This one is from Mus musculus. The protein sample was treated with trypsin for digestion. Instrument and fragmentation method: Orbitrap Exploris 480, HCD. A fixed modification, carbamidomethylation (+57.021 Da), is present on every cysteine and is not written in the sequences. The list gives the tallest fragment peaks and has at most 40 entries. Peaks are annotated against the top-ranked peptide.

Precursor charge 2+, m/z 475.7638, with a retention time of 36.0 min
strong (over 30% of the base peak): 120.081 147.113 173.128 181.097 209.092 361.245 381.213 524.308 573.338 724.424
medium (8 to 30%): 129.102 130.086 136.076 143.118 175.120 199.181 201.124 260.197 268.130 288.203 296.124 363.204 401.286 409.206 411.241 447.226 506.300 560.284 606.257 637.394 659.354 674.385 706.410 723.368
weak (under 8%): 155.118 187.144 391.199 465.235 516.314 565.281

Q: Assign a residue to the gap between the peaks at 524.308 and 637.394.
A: The gap comes to 113.086. The residue that fits is leucine or isoleucine (L/I), residue mass 113.084.

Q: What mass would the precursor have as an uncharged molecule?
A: 949.513 Da, calculated as (m/z − 1.00728) × 2.

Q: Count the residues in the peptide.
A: It contains 8 residues.

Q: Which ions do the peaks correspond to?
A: 129.102 y1-H2O; 130.086 y1-NH3; 136.076 Imm-Y; 147.113 y1; 173.128 int. SL-CO; 201.124 int. SL; 209.092 b2-H2O; 260.197 y2; 296.124 b3-H2O; 361.245 y3; 409.206 b4-H2O; 411.241 y7++; 465.235 int. SLYT; 506.300 y4-H2O; 524.308 y4; 637.394 y5; 706.410 y6-H2O; 724.424 y6

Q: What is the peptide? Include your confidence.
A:
* EPSLYTIK: almost certain
Probable co-eluting peptide: KTSCEFTGDILR [z=3] - 175.120 y1; 288.203 y2; 401.286 y3; 516.314 y4; 573.338 y5; 606.257 b5; 674.385 y6